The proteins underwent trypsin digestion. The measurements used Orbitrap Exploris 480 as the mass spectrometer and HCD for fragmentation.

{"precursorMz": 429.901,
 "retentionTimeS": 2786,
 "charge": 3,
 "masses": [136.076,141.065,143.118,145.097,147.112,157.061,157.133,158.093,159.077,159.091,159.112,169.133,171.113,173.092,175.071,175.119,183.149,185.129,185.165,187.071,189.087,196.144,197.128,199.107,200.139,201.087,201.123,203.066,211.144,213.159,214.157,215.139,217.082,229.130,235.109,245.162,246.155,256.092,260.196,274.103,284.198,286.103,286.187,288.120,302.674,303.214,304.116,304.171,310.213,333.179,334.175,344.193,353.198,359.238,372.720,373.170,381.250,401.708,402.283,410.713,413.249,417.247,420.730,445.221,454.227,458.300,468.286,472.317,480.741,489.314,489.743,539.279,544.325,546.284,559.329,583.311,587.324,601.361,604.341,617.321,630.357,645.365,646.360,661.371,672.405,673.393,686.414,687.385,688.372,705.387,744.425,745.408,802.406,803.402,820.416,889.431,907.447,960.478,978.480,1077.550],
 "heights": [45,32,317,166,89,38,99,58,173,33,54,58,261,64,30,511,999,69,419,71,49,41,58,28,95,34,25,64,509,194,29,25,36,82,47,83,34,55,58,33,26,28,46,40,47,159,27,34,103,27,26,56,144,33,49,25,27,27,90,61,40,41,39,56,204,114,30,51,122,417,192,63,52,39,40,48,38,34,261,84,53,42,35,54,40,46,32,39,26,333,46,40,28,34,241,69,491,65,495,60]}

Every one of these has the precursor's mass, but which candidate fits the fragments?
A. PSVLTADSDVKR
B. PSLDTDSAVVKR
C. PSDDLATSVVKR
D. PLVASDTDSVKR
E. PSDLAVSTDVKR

Answer: D (PLVASDTDSVKR).

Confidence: very high
Peaks accounted for: 141.065 = int(AS-H2O), 143.118 = int(VA-CO), 158.093 = y1-NH3, 159.077 = int(AS), 171.113 = int(VA), 175.071 = int(SD-CO), 175.119 = y1, 183.149 = a2, 185.165 = int(LV-CO), 189.087 = int(DT-CO), 203.066 = int(SD), 211.144 = b2, 213.159 = int(LV), 217.082 = int(DT), 245.162 = y4^2, 256.092 = int(ASD-H2O), 274.103 = int(ASD), 284.198 = int(LVA), 286.103 = int(SDT-H2O), 286.187 = y2-NH3, 302.674 = y5^2, 303.214 = y2, 304.116 = int(SDT), 310.213 = b3, 344.193 = y6-H2O^2, 353.198 = y6^2, 373.170 = int(VASD), 381.250 = b4, 401.708 = y7-H2O^2, 402.283 = y3, 410.713 = y7^2, 445.221 = y8-H2O^2, 454.227 = y8^2, 468.286 = b5, 480.741 = y9-H2O^2, 489.314 = y4, 489.743 = y9^2, 539.279 = y10^2, 583.311 = b6, 604.341 = y5, 687.385 = y6-H2O, 705.387 = y6, 802.406 = y7-H2O, 820.416 = y7, 889.431 = y8-H2O, 907.447 = y8, 960.478 = y9-H2O, 978.480 = y9, 1077.550 = y10